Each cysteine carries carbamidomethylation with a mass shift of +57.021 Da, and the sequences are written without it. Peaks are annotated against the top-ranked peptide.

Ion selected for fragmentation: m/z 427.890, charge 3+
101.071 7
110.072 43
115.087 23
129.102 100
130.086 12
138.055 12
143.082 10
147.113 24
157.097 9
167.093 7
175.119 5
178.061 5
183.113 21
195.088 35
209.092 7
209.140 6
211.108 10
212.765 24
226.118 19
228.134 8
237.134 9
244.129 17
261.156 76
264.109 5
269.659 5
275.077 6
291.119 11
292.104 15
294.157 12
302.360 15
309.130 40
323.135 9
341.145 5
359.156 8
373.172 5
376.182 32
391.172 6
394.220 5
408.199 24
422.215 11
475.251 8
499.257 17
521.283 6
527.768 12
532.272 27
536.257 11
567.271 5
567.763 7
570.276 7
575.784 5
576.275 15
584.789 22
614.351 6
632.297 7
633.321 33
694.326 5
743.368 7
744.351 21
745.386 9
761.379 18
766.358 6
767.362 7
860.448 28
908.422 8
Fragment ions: 101.071 (imm(Q)) | 110.072 (imm(H)) | 129.102 (y1-H2O) | 130.086 (y1-NH3) | 147.113 (y1) | 157.097 (int(GV)) | 167.093 (int(GH-CO)) | 195.088 (int(GH)) | 209.140 (int(HV-CO)) | 211.108 (b2-NH3) | 228.134 (b2) | 237.134 (int(HV)) | 244.129 (y2-NH3) | 261.156 (y2) | 294.157 (int(GHV)) | 309.130 (int(NGH)) | 359.156 (y3-NH3) | 373.172 (int(TGVD)) | 376.182 (y3) | 394.220 (a4) | 408.199 (int(NGHV)) | 422.215 (b4) | 475.251 (y4) | 499.257 (y9 2+) | 521.283 (b5) | 527.768 (y10 2+) | 532.272 (y5) | 575.784 (y11-H2O 2+) | 576.275 (y11-NH3 2+) | 584.789 (y11 2+) | 633.321 (y6) | 743.368 (y7-H2O) | 744.351 (y7-NH3) | 761.379 (y7) | 860.448 (y8)
Proposed peptide: LNGHVQTGVDNK
Estimated confidence: very strong, 99%
Calculated monoisotopic mass: 1280.6473 Da
Intensity explained: 72%
Bond coverage: 11 of 11
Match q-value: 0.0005
Precursor neutral mass: 1280.648 Da
Order not shown by the fragments: none

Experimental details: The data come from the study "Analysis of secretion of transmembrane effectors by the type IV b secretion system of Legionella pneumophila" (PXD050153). The biological material was derived from Legionella pneumophila. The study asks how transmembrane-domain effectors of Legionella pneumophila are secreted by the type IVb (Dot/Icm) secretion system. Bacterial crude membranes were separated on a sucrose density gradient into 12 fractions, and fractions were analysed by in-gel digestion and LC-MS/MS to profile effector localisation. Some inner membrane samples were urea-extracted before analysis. Digestion enzyme: trypsin. Fragmentation was carried out by HCD, with Q Exactive as the instrument.